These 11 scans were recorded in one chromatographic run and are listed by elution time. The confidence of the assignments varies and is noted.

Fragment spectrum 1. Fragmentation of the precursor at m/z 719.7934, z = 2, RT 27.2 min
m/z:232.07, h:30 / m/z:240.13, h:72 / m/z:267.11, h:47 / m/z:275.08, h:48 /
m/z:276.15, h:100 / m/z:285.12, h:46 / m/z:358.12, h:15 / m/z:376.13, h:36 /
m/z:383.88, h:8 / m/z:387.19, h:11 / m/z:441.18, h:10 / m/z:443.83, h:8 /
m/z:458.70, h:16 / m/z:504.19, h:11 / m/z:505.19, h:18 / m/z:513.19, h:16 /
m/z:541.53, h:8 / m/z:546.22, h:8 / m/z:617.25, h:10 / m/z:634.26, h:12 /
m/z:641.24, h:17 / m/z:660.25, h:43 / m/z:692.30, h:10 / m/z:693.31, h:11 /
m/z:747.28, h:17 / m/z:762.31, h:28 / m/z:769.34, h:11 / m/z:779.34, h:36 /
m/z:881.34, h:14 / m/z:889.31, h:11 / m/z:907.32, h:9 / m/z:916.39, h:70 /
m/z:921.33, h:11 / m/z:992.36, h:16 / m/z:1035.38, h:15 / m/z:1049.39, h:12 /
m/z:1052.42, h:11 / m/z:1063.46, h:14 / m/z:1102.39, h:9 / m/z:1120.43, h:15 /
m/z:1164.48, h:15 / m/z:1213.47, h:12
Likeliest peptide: (+43.01)-AC(+57.02)TFHSC(+57.02)QQKE (fairly confident, 90%)
Molecular formula: C57H87N19O21S2 | Monoisotopic mass: 1437.5765 Da | Neutral mass: 1437.572 Da
Ion assignments: b2+ = 275.08; y2+ = 276.15; b3-H2O+ = 358.12; b3+ = 376.13; y3-NH3+ = 387.19; y7++ = 458.70; int SC(+57.02)QQ = 504.19; b4-H2O+ = 505.19; int HSC(+57.02)Q = 513.19; int C(+57.02)TFH = 546.22; b5+ = 660.25; y5+ = 692.30; b6+ = 747.28; y6-NH3+ = 762.31; y6+ = 779.34; b7-H2O+ = 889.31; b7+ = 907.32; y7+ = 916.39; b8+ = 1035.38; y8+ = 1063.46

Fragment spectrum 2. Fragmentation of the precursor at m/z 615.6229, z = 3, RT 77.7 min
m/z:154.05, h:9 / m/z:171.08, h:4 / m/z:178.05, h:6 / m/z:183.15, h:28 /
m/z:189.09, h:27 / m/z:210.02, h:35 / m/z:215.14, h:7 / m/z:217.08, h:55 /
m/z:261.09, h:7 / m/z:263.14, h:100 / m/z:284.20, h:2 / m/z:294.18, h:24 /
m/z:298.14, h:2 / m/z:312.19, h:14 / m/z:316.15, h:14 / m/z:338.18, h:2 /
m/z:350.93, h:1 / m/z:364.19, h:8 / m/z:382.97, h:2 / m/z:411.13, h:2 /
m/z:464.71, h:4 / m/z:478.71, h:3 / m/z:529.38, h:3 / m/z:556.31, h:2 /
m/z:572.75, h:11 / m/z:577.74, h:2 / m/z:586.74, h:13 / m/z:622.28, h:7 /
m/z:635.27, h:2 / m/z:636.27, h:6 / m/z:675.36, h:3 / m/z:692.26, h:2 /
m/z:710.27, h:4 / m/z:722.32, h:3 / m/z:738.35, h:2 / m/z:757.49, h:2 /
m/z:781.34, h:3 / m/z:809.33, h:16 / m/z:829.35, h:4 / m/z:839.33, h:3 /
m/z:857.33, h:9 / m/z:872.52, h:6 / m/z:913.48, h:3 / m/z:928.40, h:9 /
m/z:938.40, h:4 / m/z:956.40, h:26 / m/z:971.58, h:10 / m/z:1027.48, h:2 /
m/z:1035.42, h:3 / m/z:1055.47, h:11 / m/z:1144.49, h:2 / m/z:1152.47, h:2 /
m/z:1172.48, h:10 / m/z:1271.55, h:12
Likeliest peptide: SEVFSSC(+57.02)HTHVPITPF (fairly confident, 90%)
Molecular formula: C83H121N21O25S | Monoisotopic mass: 1843.8563 Da | Neutral mass: 1843.847 Da | Peptide ends: one end was not made by the enzyme
Ion assignments: a2+ = 189.09; int IT = 215.14; b2+ = 217.08; y2+ = 263.14; int PIT-H2O = 294.18; b3-H2O+ = 298.14; int PIT = 312.19; b3+ = 316.15; int THV = 338.18; y3+ = 364.19; y5-H2O+ = 556.31; b10-H2O++ = 577.74; b10++ = 586.74; b11++ = 636.27; b9+ = 1035.42; b10+ = 1172.48; b11+ = 1271.55

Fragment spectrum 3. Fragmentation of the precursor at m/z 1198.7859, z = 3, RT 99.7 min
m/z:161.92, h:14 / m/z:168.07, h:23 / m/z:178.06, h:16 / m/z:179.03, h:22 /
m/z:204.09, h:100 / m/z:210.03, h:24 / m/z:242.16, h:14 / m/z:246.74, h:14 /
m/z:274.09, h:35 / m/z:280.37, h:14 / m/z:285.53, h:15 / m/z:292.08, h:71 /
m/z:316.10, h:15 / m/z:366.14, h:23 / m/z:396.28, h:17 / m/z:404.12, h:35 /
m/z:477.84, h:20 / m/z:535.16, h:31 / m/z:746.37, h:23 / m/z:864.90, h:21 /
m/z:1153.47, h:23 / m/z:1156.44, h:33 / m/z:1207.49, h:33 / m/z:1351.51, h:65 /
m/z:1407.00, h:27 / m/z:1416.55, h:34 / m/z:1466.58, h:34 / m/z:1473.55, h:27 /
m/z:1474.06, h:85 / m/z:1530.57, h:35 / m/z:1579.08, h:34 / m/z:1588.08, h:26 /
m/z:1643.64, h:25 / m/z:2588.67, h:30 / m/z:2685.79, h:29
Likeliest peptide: MC(+57.02)QDIDEC(+57.02)ETGNNC(+57.02)REDEMC(+57.02)WNYFGGFR picked at isotope +1 (fairly confident, 85%)
Molecular formula: C145H209N43O53S6 | Monoisotopic mass: 3592.3305 Da | Neutral mass: 3593.336 Da (M+1 peak)
Ion assignments: b2+ = 292.08; int C(+57.02)QD = 404.12; b4+ = 535.16; y6+ = 746.37; y18++ = 1156.44; y21++ = 1351.51; y11+ = 1466.58; y23++ = 1473.55; y23++ M+1 = 1474.06; y25-NH3++ = 1579.08

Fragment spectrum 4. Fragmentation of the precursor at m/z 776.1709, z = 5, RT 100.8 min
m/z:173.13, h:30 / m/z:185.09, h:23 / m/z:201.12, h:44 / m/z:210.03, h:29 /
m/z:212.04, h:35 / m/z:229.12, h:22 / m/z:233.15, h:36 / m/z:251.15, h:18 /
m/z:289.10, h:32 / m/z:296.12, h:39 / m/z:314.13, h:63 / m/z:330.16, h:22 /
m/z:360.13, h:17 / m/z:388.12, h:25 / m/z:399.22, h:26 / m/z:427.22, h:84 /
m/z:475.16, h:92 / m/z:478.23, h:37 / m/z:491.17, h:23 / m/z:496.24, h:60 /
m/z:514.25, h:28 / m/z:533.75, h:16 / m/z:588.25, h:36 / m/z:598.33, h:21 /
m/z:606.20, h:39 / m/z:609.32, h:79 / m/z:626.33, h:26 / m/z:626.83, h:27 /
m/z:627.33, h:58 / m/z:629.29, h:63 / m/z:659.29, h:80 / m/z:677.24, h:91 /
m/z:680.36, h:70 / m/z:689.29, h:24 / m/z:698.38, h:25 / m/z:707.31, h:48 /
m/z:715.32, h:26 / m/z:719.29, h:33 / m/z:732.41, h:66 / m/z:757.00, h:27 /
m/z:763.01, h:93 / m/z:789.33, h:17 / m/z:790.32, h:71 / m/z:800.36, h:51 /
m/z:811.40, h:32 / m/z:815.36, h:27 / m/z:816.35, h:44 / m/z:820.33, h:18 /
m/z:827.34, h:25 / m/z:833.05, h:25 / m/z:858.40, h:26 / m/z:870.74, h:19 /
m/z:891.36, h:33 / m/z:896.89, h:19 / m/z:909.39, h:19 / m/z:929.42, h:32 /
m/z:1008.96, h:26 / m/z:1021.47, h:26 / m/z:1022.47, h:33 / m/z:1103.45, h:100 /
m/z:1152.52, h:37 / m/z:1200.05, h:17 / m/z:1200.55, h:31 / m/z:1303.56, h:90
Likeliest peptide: C(+57.02)LRPC(+57.02)EIHTFDAEYHLQDLPLIMYMEHGEKK picked at isotope +3 (fairly confident, 90%)
Molecular formula: C171H261N45O50S4 | Monoisotopic mass: 3872.8147 Da | Neutral mass: 3875.818 Da (M+3 peak)
Ion assignments: b8++ = 533.75; y5+ = 598.33; b11++ = 715.32; b19+++ = 800.36; b13++ = 815.36; b6+ = 816.35; y7+ = 858.40; b14++ = 896.89; b7+ = 929.42; y8+ = 1021.47; y8+ M+1 = 1022.47; y9+ = 1152.52; b19++ = 1200.05; b29+++ = 1200.55

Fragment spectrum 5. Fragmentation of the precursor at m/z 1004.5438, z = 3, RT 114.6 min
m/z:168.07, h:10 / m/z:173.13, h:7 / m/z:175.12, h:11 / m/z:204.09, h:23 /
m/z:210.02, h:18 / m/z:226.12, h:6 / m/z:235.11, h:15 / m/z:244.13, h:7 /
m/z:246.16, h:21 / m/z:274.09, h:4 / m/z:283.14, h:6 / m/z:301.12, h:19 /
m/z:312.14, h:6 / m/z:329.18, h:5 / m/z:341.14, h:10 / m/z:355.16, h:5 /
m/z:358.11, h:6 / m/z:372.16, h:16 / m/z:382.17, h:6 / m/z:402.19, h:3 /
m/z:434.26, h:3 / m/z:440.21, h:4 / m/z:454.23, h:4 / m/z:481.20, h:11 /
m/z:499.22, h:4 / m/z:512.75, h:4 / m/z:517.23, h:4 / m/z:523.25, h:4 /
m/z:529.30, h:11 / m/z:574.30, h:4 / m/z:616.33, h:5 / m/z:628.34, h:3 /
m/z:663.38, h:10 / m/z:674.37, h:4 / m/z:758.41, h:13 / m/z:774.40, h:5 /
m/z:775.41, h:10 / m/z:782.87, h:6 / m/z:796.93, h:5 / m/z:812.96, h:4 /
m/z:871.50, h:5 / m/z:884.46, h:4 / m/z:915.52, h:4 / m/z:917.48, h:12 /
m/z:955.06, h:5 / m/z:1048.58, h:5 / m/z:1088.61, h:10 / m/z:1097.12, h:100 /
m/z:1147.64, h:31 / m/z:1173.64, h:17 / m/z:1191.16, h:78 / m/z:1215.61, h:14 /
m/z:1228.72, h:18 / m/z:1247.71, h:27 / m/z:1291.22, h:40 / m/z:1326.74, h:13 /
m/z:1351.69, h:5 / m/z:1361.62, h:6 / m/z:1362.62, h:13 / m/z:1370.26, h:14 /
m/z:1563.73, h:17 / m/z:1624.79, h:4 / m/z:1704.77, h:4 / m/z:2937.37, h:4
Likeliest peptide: DGVSASISTPSTGLLGLELQGRIPSQLSAR picked at isotope +1 (fairly confident, 90%)
Molecular formula: C128H220N38O45 | Monoisotopic mass: 3009.6095 Da | Neutral mass: 3010.610 Da (M+1 peak)
Ion assignments: y1+ = 175.12; a3+ = 244.13; y2+ = 246.16; int SQL = 329.18; b4-H2O+ = 341.14; b6-H2O+ = 499.22; b6+ = 517.23; y12++ = 663.38; y7+ = 758.41; y15++ = 812.96; y8+ = 871.50; y20++ = 1048.58; y21-NH3++ = 1088.61; y21++ = 1097.12; y22++ = 1147.64; y23++ = 1191.16; y24++ = 1247.71; y25++ = 1291.22; y26++ = 1326.74; y27++ = 1370.26

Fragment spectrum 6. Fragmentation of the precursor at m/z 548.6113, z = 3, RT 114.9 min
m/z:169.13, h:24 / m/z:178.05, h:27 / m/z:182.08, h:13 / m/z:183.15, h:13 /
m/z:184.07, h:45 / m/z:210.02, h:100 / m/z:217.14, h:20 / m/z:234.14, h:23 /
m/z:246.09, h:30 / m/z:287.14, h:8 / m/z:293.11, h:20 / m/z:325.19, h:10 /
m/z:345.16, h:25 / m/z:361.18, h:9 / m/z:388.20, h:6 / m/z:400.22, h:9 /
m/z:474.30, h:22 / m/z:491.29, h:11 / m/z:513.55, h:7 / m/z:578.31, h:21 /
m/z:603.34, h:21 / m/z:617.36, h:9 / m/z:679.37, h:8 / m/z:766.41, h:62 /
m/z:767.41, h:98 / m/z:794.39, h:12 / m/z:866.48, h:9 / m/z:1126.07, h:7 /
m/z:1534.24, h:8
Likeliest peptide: MNVFILMDTSGSISK picked at isotope +1 (confident, 99%)
Molecular formula: C71H119N17O23S2 | Monoisotopic mass: 1641.8106 Da | Neutral mass: 1642.812 Da (M+1 peak)
Ion assignments: y2+ = 234.14; b2+ = 246.09; b3+ = 345.16; y5+ = 491.29; y6+ = 578.31; y7+ = 679.37; y8+ = 794.39

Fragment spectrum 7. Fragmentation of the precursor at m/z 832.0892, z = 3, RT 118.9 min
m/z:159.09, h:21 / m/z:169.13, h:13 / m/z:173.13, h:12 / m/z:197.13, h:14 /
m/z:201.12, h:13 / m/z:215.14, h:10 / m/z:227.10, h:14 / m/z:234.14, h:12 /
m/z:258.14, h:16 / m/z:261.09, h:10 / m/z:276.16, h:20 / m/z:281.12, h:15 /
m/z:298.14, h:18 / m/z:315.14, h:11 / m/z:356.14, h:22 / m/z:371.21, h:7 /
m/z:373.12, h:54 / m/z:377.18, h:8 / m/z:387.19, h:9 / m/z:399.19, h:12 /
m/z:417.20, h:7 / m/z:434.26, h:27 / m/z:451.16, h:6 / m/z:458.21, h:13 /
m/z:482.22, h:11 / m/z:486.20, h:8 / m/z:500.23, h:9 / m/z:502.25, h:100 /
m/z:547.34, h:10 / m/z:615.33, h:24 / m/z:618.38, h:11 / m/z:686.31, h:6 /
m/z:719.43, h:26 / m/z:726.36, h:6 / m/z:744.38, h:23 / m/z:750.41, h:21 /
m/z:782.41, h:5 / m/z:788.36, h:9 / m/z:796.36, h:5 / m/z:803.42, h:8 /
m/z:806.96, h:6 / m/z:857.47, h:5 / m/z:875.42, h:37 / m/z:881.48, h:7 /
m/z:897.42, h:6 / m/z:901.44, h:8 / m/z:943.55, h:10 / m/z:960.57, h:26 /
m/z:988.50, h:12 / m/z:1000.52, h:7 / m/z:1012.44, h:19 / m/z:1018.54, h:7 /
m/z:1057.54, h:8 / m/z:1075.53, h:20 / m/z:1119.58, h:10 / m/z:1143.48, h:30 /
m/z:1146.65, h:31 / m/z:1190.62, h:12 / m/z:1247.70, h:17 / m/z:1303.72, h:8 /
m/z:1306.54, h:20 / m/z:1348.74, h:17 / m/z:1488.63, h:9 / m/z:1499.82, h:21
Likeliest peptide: MAGRWWIVGFATNAQWFVSHK picked at isotope +2 (leaning, 80%)
Neutral mass: 2493.246 Da (M+2 peak)
Ion assignments: Imm-W = 159.09; y3+ = 371.21; b4-NH3+ = 399.19; b6+ = 788.36; y6+ = 803.42; b7+ = 901.44; b8+ = 1000.52; b9+ = 1057.54

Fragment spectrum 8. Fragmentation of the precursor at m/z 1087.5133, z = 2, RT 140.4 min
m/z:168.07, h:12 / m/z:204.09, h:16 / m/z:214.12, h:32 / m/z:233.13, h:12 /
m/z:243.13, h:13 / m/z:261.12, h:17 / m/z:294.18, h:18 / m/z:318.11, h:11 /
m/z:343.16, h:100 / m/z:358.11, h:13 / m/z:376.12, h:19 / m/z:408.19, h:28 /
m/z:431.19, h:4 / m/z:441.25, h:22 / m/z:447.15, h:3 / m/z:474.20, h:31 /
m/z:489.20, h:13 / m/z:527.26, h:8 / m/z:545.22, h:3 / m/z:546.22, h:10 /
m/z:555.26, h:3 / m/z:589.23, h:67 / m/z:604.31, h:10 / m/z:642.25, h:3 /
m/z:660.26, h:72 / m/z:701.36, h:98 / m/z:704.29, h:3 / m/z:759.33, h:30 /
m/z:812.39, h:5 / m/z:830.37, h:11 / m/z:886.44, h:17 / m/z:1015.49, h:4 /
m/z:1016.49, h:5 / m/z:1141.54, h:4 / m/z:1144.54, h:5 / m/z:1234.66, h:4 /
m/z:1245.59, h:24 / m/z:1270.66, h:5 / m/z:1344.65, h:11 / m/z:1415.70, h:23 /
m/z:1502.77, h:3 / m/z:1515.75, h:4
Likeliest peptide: (+43.01)-GLEMDAVAVTEEGQPYFFK (fairly confident, 90%)
Molecular formula: C98H144N22O32S | Monoisotopic mass: 2173.0038 Da | Neutral mass: 2173.012 Da
Ion assignments: b2+ = 214.12; int PY-CO = 233.13; int LE = 243.13; int PY = 261.12; y2+ = 294.18; int MDA = 318.11; b3+ = 343.16; int EMD-H2O = 358.11; int EMD = 376.12; int PYF = 408.19; y3+ = 441.25; int EMDA = 447.15; b4+ = 474.20; int LEMD = 489.20; b5+ = 589.23; y4+ = 604.31; b6-H2O+ = 642.25; b6+ = 660.26; y5+ = 701.36; b7+ = 759.33; y6-NH3+ = 812.39; b8+ = 830.37; y7+ = 886.44; y8+ = 1015.49; y8+ M+1 = 1016.49; y9+ = 1144.54; y10+ = 1245.59; y11+ = 1344.65; y12+ = 1415.70

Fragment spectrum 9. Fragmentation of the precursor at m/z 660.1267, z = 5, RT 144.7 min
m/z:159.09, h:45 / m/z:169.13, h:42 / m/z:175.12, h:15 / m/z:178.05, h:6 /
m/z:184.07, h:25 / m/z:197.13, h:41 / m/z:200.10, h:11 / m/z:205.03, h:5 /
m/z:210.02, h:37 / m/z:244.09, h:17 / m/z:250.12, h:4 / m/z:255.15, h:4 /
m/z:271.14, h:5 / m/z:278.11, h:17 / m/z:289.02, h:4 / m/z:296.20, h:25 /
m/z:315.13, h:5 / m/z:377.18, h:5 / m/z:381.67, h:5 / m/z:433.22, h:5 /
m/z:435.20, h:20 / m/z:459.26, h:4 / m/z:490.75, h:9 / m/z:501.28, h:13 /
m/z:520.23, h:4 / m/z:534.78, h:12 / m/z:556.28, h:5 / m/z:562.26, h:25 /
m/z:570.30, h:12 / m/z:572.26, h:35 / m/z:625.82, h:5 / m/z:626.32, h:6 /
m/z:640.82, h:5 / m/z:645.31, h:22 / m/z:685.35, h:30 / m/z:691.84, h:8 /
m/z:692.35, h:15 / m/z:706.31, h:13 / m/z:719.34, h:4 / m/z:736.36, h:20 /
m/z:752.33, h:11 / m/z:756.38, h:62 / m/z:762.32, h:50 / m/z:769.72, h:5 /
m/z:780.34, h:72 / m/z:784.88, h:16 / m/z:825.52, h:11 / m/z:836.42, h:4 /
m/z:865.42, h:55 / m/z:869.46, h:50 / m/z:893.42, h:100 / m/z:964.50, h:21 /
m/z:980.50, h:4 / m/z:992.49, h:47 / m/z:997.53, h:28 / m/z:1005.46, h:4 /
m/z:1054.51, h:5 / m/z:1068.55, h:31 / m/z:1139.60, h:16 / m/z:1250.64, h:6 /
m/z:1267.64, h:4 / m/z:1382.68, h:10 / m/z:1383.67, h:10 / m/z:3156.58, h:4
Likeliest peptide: RFEEMSIVPVVYNYWDQAAQIALHMER picked at isotope +1 (fairly confident, 90%) / RFEEMSIVPVVYN(+0.98)YWDQAAQIALHMER (doubtful, 5%)
Deamidation and a 13C precursor both add about 1 Da.
Molecular formula: C149H223N39O42S2 | Monoisotopic mass: 3294.5954 Da | Neutral mass: 3295.597 Da (M+1 peak)
Ion assignments, assuming the first: Imm-W = 159.09; int VP-CO = 169.13; y1+ = 175.12; int VP = 197.13; int QA = 200.10; int DQ = 244.09; int YN-CO = 250.12; int QAA = 271.14; int YN = 278.11; int VPV = 296.20; int DQA = 315.13; int VYN = 377.18; b6-H2O++ = 381.67; b3+ = 433.22; y3+ = 435.20; int PVVY = 459.26; y8-NH3++ = 490.75; y9++ = 534.78; b4+ = 562.26; y10++ = 570.30; y4+ = 572.26; y11-NH3++ = 625.82; y11-NH3++ M+1 = 626.32; y5+ = 685.35; y12++ = 691.84; y18+++ = 736.36; a6+ = 752.33; y6+ = 756.38; b6-H2O+ = 762.32; b6+ = 780.34; y13++ = 784.88; a7+ = 865.42; y7+ = 869.46; b7+ = 893.42; a8+ = 964.50; y8-NH3+ = 980.50; b8+ = 992.49; y8+ = 997.53; y17++ = 1054.51; y9+ = 1068.55; y10+ = 1139.60; y11-NH3+ = 1250.64; y11+ = 1267.64; y12+ = 1382.68; y12+ M+1 = 1383.67

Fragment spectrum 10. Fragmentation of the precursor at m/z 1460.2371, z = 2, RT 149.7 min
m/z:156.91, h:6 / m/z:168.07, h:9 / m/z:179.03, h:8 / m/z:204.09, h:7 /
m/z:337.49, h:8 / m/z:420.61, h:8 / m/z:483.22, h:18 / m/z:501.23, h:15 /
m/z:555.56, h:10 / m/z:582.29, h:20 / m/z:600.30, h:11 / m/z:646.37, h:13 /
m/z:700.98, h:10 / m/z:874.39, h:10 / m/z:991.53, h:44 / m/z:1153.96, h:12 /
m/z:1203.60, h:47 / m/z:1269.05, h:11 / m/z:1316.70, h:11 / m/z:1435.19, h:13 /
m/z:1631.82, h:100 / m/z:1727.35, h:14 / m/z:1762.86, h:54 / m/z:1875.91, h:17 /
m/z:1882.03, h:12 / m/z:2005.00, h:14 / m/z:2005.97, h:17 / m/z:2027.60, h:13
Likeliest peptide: GTEAAAVTTIEIMPMSLPDTIMLNRPF (fairly confident, 90%)
Molecular formula: C128H211N31O40S3 | Monoisotopic mass: 2918.4592 Da | Neutral mass: 2918.460 Da | Peptide ends: one end was not made by the enzyme
Ion assignments: b6-H2O+ = 483.22; b6+ = 501.23; b7-H2O+ = 582.29; b7+ = 600.30; y5+ = 646.37; y8+ = 991.53; y10+ = 1203.60; y11+ = 1316.70; y14+ = 1631.82; y15+ = 1762.86; y17+ = 2005.00

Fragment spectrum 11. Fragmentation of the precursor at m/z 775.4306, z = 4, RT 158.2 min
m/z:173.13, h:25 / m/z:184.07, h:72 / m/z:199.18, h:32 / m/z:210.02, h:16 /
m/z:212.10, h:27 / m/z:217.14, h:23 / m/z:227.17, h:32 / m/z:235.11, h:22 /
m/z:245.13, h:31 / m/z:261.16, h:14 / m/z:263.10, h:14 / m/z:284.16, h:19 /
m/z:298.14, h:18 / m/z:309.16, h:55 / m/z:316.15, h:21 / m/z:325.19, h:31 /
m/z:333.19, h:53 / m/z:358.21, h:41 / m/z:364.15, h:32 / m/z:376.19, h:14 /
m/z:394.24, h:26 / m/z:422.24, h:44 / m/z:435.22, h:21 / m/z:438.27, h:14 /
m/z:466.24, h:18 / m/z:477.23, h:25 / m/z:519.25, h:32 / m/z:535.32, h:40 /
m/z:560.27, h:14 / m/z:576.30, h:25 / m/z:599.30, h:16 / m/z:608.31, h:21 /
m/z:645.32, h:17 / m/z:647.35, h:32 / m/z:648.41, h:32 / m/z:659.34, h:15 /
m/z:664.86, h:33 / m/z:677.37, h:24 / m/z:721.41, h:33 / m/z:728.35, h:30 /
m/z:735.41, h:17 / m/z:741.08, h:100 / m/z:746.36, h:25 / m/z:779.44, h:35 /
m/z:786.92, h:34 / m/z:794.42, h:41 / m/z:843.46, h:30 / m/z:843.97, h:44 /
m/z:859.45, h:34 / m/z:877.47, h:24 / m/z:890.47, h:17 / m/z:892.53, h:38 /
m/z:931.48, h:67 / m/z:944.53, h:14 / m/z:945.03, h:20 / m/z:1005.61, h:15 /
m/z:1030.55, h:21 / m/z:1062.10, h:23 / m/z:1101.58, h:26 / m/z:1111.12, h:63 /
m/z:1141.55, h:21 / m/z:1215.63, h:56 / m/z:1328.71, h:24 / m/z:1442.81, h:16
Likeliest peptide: VTDFLTSLPPNLLLMLINAVHFKGEWK picked at isotope +2 (fairly confident, 90%) / VTDFLTSLPPN(+0.98)LLLMLINAVHFKGEWK picked at isotope +1 (doubtful, 5%)
Deamidation and a 13C precursor both add about 1 Da.
Molecular formula: C147H230N34O37S | Monoisotopic mass: 3095.6882 Da | Neutral mass: 3097.693 Da (M+2 peak)
Ion assignments, assuming the first: a2+ = 173.13; b3-H2O+ = 298.14; int PPN = 309.16; b3+ = 316.15; int PNL = 325.19; y2+ = 333.19; int LLM = 358.21; int TDF = 364.15; int DFL = 376.19; int LPPN = 422.24; int PNLL = 438.27; y7++ = 466.24; int TDFL = 477.23; y4+ = 519.25; int PPNLL = 535.32; b5+ = 576.30; y10++ = 608.31; y5+ = 647.35; b6-H2O+ = 659.34; y11++ = 664.86; y12++ = 721.41; b7-H2O+ = 746.36; y13++ = 786.92; y6+ = 794.42; y14++ = 843.46; y14++ M+1 = 843.97; b8-H2O+ = 859.45; b8+ = 877.47; y7+ = 931.48; y8+ = 1030.55; y18++ = 1062.10; y9+ = 1101.58; y10+ = 1215.63; y11+ = 1328.71

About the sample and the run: Taxon: Salmo salar. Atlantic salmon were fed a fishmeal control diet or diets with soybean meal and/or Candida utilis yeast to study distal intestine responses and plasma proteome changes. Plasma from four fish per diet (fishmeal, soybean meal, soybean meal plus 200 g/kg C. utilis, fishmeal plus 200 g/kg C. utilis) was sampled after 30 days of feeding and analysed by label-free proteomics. Sample conditions: material: blood plasma. Cleaved with trypsin. Measurements were performed with Q Exactive as the instrument.